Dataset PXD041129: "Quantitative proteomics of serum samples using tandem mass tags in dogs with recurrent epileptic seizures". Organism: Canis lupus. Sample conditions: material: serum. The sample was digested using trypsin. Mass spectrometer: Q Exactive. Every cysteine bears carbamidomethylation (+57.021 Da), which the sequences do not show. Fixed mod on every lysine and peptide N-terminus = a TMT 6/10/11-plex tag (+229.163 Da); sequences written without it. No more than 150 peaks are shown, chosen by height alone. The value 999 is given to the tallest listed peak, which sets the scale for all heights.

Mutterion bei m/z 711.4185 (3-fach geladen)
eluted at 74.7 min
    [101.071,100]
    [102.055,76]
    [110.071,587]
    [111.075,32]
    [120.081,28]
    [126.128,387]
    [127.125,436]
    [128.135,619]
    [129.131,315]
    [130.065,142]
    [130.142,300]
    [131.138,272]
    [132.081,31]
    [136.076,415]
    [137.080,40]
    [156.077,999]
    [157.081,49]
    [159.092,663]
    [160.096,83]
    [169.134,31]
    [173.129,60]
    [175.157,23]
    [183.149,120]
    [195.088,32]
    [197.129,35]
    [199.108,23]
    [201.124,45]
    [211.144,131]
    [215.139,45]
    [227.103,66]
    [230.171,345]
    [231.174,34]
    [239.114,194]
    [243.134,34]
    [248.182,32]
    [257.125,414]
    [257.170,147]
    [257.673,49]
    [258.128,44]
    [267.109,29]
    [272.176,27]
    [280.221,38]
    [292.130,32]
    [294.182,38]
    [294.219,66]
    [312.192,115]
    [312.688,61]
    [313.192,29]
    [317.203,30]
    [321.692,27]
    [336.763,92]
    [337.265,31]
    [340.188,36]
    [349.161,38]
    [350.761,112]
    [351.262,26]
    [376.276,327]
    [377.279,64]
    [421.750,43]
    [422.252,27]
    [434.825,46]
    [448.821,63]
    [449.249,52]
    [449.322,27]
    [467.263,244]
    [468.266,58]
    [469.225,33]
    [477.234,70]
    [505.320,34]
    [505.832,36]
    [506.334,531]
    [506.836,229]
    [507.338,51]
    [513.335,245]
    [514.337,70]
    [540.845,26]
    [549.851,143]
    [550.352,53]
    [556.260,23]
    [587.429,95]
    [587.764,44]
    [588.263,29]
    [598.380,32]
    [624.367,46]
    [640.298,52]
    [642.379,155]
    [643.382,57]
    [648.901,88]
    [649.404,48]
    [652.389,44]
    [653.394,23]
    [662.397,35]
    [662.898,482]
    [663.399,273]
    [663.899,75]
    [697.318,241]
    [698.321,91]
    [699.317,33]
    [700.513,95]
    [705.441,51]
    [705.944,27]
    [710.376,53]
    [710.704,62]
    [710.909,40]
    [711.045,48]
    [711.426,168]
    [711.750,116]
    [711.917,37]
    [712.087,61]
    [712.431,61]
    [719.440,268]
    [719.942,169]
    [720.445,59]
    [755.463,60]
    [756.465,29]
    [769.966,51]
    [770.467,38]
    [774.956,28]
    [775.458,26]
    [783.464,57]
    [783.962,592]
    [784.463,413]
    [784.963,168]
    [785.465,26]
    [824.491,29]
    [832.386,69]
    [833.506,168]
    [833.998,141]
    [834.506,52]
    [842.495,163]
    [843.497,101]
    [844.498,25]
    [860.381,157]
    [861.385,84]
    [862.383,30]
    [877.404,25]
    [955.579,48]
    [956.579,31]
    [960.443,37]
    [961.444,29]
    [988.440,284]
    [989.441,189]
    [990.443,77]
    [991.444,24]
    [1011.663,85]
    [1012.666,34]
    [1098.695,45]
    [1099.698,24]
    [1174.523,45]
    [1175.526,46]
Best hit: KIPVDSPELEVPLTH (99%)
Explained intensity: 60%
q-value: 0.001
Measured neutral mass: 2131.234 Da
Cleavage: one end was not made by the enzyme
Peak assignments: y_1 156.077 | reporter 128.135 | b_10(2+) 783.962 | imm(H) 110.071 | b_5(2+) 506.334 | b_8(2+) 662.898 | reporter 127.125 | y_2 257.125 | b_10(2+)+i 784.463 | reporter 126.128 | intact tag 230.171 | reporter 129.131 | reporter 130.142 | b_8(2+)+i 663.399 | reporter 131.138 | b_9(2+) 719.440 | y_4 467.263 | b_5(2+)+i 506.836 | y_2-H2O 239.114 | b_9(2+)+i 719.942 | b_10(2+)+2i 784.963 | b_6(2+) 549.851 | internal IP 211.144 | internal IP-CO 183.149 | internal PLT 312.192 | b_2(2+) 350.761 | b_1 587.429 | b_2 700.513 | b_5 1011.663 | imm(E) 102.055 | b_8(2+)+2i 663.899 | b_1(2+) 294.219 | internal PE 227.103 | b_4(2+) 448.821 | b_9(2+)+2i 720.445 | y_4+i 468.266 | b_6(2+)+i 550.352 | y_4-H2O 449.249 | b_5(2+)+2i 507.338 | y_1+i 157.081 | b_6 1098.695 | internal LT 215.139 | y_2+i 258.128 | internal PLT-H2O 294.182 | internal PEL 340.188 | internal PV 197.129 | intact tag+i 231.174 | b_5+i 1012.666 | internal EL 243.134 | imm(H)+i 111.075 | b_7(2+) 598.380 | internal PV-CO 169.134 | internal PLT+i 313.192 | b_11-H2O(2+) 824.491 | b_10-H2O(2+) 774.956 | b_4(2+)+i 449.322 | b_2(2+)+i 351.262 | b_10-H2O(2+)+i 775.458 | b_6-H2O(2+) 540.845 | b_10(2+)+3i 785.465 | b_6+i 1099.698 | internal PE-CO 199.108